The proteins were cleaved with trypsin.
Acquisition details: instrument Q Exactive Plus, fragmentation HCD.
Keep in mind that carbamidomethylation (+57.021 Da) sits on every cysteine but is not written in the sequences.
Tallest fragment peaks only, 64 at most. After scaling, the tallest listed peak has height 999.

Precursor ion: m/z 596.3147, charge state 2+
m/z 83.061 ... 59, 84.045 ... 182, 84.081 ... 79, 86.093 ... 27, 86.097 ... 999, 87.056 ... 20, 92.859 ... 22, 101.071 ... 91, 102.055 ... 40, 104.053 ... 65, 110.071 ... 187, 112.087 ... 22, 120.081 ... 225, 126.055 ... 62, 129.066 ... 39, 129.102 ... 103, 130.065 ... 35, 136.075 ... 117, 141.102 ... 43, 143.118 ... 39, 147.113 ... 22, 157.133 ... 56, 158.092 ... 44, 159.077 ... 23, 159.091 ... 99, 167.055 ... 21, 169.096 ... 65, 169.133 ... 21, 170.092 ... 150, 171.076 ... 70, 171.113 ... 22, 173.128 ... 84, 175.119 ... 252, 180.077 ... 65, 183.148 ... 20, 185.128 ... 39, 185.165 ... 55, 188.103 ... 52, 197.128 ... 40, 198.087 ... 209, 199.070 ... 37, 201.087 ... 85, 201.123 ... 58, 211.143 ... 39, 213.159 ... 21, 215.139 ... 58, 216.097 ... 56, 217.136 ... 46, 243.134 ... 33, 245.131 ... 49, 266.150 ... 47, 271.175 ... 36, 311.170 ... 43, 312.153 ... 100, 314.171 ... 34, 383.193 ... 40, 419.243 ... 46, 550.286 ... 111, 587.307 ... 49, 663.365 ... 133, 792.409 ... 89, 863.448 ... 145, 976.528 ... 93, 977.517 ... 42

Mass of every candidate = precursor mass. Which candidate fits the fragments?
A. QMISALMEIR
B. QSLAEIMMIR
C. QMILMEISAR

The peptide is QSLAEIMMIR (B). The matched b and y ions number 1 for A, 8 for B and 1 for C.

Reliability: 0.99
Explained peaks: 84.045: immonium E-H2O, 86.097: immonium L/I, 101.071: a1, 102.055: immonium E, 104.053: immonium M, 112.087: immonium R-NH3, 157.133: internal-LA-CO, 158.092: y1-NH3, 173.128: internal-SL-CO, 175.119: y1, 185.128: internal-LA, 188.103: a2, 198.087: b2-H2O, 199.070: b2-NH3, 201.087: internal-AE, 201.123: internal-SL, 215.139: internal-EI-CO, 216.097: b2, 217.136: internal-IM-CO, 243.134: internal-EI, 245.131: internal-IM, 271.175: y2-NH3, 311.170: b3-H2O, 312.153: b3-NH3, 314.171: internal-LAE, 383.193: b4-NH3, 419.243: y3, 550.286: y4, 587.307: precursor-H2O^2+, 663.365: y5, 792.409: y6, 863.448: y7, 976.528: y8